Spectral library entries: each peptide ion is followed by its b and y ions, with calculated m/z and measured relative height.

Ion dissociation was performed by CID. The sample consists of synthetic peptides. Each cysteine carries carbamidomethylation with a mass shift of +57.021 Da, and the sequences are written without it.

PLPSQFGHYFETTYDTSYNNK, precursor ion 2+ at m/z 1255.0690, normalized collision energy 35
mz=375.199 int=1 (y3)
mz=523.287 int=1 (b5)
mz=538.262 int=3 (y4)
mz=625.294 int=5 (y5)
mz=652.309 int=2 (b11²⁺)
mz=670.356 int=2 (b6)
mz=702.833 int=2 (b12²⁺)
mz=726.342 int=16 (y6)
mz=727.377 int=4 (b7)
mz=841.369 int=7 (y7)
mz=864.436 int=8 (b8)
mz=993.929 int=1 (y16²⁺)
mz=1004.432 int=8 (y8)
mz=1027.500 int=13 (b9)
mz=1067.973 int=1 (b18²⁺)
mz=1101.474 int=1 (y18²⁺)
mz=1105.480 int=9 (y9)
mz=1124.995 int=4 (b19²⁺)
mz=1150.000 int=100 (y19²⁺)
mz=1174.568 int=12 (b10)
mz=1182.016 int=8 (b20²⁺)
mz=1206.527 int=20 (y10)
mz=1303.611 int=13 (b11)
mz=1335.570 int=9 (y11)
mz=1404.658 int=5 (b12)
mz=1482.638 int=16 (y12)
mz=1505.706 int=5 (b13)
mz=1645.702 int=18 (y13)
mz=1668.769 int=9 (b14)
mz=1782.761 int=6 (y14)
mz=1783.796 int=20 (b15)
mz=1839.782 int=10 (y15)
mz=1884.844 int=4 (b16)
mz=1971.876 int=3 (b17)
mz=1986.850 int=7 (y16)

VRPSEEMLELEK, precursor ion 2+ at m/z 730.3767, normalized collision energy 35
mz=256.177 int=11 (b2)
mz=276.155 int=6 (y2)
mz=353.230 int=1 (b3)
mz=389.239 int=18 (y3)
mz=415.197 int=2 (b7²⁺)
mz=440.262 int=1 (b4)
mz=471.739 int=10 (b8²⁺)
mz=518.282 int=12 (y4)
mz=536.261 int=18 (b9²⁺)
mz=569.304 int=11 (b5)
mz=592.803 int=9 (b10²⁺)
mz=602.792 int=10 (y10²⁺)
mz=631.366 int=8 (y5)
mz=657.324 int=4 (b11²⁺)
mz=680.842 int=2 (y11²⁺)
mz=698.347 int=18 (b6)
mz=762.407 int=11 (y6)
mz=829.387 int=24 (b7)
mz=891.449 int=8 (y7)
mz=942.471 int=34 (b8)
mz=1020.492 int=2 (y8)
mz=1071.514 int=100 (b9)
mz=1107.524 int=1 (y9)
mz=1184.598 int=52 (b10)
mz=1204.577 int=63 (y10)
mz=1313.641 int=67 (b11)

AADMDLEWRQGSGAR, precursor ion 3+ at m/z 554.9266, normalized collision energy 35
mz=258.108 int=5 (b3)
mz=366.199 int=5 (y7²⁺)
mz=389.149 int=2 (b4)
mz=390.210 int=2 (y4)
mz=447.231 int=5 (y5)
mz=459.239 int=16 (y8²⁺)
mz=504.176 int=3 (b5)
mz=523.760 int=14 (y9²⁺)
mz=544.745 int=8 (b9²⁺)
mz=575.290 int=5 (y6)
mz=580.302 int=7 (y10²⁺)
mz=608.774 int=5 (b10²⁺)
mz=617.260 int=16 (b6)
mz=637.815 int=29 (y11²⁺)
mz=703.336 int=21 (y12²⁺)
mz=746.303 int=4 (b7)
mz=760.849 int=100 (y13²⁺)
mz=796.368 int=7 (y14²⁺)

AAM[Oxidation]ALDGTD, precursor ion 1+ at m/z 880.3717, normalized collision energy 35
mz=290.117 int=2 (b3)
mz=361.154 int=9 (b4)
mz=474.238 int=32 (b5)
mz=520.225 int=5 (y5)
mz=589.265 int=55 (b6)
mz=591.262 int=10 (y6)
mz=646.286 int=23 (b7)
mz=738.297 int=13 (y7)
mz=747.334 int=100 (b8)
mz=809.335 int=4 (y8)

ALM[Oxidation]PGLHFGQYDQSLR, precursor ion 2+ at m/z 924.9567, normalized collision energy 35
mz=486.238 int=4 (b5)
mz=503.294 int=16 (y4)
mz=599.322 int=4 (b6)
mz=618.321 int=4 (y5)
mz=625.799 int=4 (y10²⁺)
mz=710.852 int=2 (y12²⁺)
mz=736.381 int=10 (b7)
mz=759.378 int=100 (y13²⁺)
mz=781.384 int=6 (y6)
mz=832.896 int=42 (y14²⁺)
mz=883.449 int=16 (b8)
mz=889.438 int=8 (y15²⁺)
mz=909.442 int=8 (y7)
mz=966.464 int=22 (y8)
mz=1068.530 int=4 (b10)
mz=1113.532 int=26 (y9)
mz=1231.593 int=2 (b11)
mz=1250.591 int=30 (y10)
mz=1346.620 int=18 (b12)
mz=1420.697 int=2 (y12)
mz=1517.750 int=28 (y13)
mz=1674.794 int=4 (b15)

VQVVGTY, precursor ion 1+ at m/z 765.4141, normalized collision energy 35
mz=228.134 int=15 (b2)
mz=283.129 int=6 (y2)
mz=327.203 int=47 (b3)
mz=340.150 int=3 (y3)
mz=426.271 int=69 (b4)
mz=439.219 int=37 (y4)
mz=483.293 int=28 (b5)
mz=538.287 int=48 (y5)
mz=584.340 int=100 (b6)
mz=666.346 int=2 (y6)